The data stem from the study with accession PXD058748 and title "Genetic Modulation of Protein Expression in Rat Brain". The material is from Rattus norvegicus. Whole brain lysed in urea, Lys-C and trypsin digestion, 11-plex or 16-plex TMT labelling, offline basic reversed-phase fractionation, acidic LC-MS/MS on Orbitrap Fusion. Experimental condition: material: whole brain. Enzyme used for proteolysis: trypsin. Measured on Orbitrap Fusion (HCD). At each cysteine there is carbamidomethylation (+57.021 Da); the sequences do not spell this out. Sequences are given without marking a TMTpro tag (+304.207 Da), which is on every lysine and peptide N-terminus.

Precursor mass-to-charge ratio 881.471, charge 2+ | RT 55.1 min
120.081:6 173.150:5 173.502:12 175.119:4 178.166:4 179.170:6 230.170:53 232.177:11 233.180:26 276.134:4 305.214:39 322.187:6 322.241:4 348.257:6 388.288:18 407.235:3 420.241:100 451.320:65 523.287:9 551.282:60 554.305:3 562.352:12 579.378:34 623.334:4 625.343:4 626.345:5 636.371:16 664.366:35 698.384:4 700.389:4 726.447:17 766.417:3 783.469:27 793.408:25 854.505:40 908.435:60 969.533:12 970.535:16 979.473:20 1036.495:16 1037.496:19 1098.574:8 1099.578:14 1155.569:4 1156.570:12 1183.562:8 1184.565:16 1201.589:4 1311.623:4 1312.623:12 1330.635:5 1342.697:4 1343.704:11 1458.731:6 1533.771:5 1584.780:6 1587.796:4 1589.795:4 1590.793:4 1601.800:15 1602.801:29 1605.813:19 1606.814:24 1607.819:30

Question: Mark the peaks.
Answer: 451.32 (y1 +K) | 579.38 (y2 +Q) | 726.45 (y3 +F) | 783.47 (y4 +G) | 854.51 (y5 +A) | 969.53 (y6 +D) | 1098.57 (y7 +E) | 1342.70 (y9 +MI) | 420.24 (b1 +D) | 551.28 (b2 +M) | 664.37 (b3 +I) | 793.41 (b4 +E) | 908.44 (b5 +D) | 979.47 (b6 +A) | 1036.50 (b7 +G) | 1183.56 (b8 +F) | 1311.62 (b9 +Q) | 562.35 (y2-NH3) | 523.29 (a2) | 636.37 (a3) | 1155.57 (a8) | 276.13 (FQ internal) | 120.08 (immonium F) | 305.21 (whole tag) | 1037.50 (b7 iso1)

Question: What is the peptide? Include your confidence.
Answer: DMIEDAGFQK
ID confidence: 99%

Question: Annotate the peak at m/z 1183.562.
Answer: m/z 1183.562 corresponds to b8, i.e. the first 8 residues (DMIEDAGF), charge 1+.

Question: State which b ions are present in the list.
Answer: b1, b2, b3, b4, b5, b6, b7, b8 and b9.

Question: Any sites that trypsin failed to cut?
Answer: No missed sites.

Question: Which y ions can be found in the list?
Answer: y1, y2, y3, y4, y5, y6, y7 and y9.